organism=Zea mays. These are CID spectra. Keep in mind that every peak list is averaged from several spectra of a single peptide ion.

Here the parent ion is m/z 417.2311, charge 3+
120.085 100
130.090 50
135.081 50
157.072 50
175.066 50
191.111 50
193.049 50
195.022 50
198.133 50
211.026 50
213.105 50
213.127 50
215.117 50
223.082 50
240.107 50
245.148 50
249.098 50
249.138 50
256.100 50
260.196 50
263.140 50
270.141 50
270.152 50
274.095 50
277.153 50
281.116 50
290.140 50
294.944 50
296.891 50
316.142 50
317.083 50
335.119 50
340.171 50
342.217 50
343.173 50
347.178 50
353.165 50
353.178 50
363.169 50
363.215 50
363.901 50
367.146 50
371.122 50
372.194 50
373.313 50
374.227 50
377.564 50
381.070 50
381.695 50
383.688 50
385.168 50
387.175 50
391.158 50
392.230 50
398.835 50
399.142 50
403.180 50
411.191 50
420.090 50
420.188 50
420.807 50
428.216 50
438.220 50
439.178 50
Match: SSLDAFQQILK (fairly high)
Modifications: none
Intensity explained: 9%
Order taken from the database: L3-D4, A5-I9, L10-K11
Peaks accounted for:
y_1-NH3: 130.090
b_2: 175.066
y_2: 260.196
b_3-H2O: 270.141
b_4-H2O: 385.168
b_4: 403.180